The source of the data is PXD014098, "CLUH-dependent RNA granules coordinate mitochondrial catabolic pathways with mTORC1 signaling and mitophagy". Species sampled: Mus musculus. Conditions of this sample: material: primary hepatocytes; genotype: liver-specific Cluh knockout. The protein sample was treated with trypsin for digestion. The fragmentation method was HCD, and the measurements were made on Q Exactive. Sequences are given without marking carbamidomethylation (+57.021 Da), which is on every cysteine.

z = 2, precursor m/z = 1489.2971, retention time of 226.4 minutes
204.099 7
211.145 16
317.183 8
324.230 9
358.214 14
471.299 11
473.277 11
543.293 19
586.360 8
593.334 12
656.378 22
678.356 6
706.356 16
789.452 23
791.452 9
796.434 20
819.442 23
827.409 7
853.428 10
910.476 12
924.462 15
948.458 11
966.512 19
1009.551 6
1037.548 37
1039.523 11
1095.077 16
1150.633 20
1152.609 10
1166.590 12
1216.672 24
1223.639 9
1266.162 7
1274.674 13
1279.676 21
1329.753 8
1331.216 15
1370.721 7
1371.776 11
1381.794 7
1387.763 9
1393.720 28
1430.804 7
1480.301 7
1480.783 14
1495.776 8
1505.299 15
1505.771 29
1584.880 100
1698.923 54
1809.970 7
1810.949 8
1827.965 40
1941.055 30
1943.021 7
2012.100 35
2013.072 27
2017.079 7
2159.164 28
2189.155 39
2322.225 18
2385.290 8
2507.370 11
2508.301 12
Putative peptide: LPIFGQYFALENPGTIRVGDPVYLLGQ
Confidence: 99%
Modified residues: none | Formula: C141H213N33O38 | Monoisotopic mass: 2976.5749 Da | Intensity explained: 76% | Cleavages seen: 18 of 26 | Protein's organism: Mus musculus | Precursor neutral mass: 2976.580 Da | Stretches of unproven order: L1-P2, G5-Q6, P13-G14, R17-D20, P21-V22, G26-Q27
Interpreted peaks: 204.099 -> y2, 317.183 -> y3, 593.334 -> y5, 789.452 -> y7, 1216.672 -> y11, 1329.753 -> y12, 1430.804 -> y13, 1584.880 -> y15, 1698.923 -> y16, 1827.965 -> y17, 1941.055 -> y18, 2012.100 -> y19, 2159.164 -> y20, 2322.225 -> y21, 211.145 -> b2, 324.230 -> b3, 471.299 -> b4, 656.378 -> b6, 819.442 -> b7, 966.512 -> b8, 1037.548 -> b9, 1150.633 -> b10, 1279.676 -> b11, 1393.720 -> b12, 2189.155 -> b20, 1095.077 -> b20²⁺, 1274.674 -> b23²⁺, 1331.216 -> b24²⁺, 1387.763 -> b25²⁺, 1809.970 -> y17-H2O, 1810.949 -> y17-NH3, 1152.609 -> y21-H2O²⁺, 1266.162 -> b23-NH3²⁺, 791.452 -> a7, 1009.551 -> a9, 1480.301 -> precursor-H2O²⁺, 1480.783 -> precursor-NH3²⁺, 358.214 -> internal-PIF, 473.277 -> internal-PVYL, 543.293 -> internal-PIFGQ, 586.360 -> internal-PVYLL, 706.356 -> internal-PIFGQY